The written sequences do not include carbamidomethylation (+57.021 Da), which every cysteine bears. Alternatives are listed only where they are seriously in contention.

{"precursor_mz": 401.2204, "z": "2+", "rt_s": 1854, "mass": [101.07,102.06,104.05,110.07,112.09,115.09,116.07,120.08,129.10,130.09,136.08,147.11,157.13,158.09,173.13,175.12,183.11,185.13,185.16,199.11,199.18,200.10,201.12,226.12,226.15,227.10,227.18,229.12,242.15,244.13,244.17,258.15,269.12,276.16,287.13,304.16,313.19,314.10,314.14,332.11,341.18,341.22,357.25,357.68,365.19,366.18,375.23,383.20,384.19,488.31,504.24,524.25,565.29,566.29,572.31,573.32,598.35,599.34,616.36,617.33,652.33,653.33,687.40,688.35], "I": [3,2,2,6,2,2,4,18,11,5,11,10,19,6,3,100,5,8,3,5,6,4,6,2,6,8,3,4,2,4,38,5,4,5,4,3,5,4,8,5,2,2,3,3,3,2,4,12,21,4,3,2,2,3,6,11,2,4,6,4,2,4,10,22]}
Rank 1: DLSELPK 90%
Elemental formula: C35H60N8O13
Theoretical neutral mass: 800.4280 Da
Mass error: -2.2 ppm
Bonds covered: 4 of 6
Stretches of unproven order: D1-L2, S3-E4
Peak identities: 102.06 immonium E, 129.10 y1-H2O, 130.09 y1-NH3, 147.11 y1, 201.12 a2, 226.15 y2-H2O, 229.12 b2, 244.17 y2, 357.25 y3, 573.32 y5

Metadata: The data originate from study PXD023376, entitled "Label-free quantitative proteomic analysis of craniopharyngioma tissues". Sample source (organism): Homo sapiens. Conditions of this sample: material: tumor tissue; clinical group: adamantinomatous craniopharyngioma. The digestion used trypsin. Acquired on Q Exactive Plus with HCD.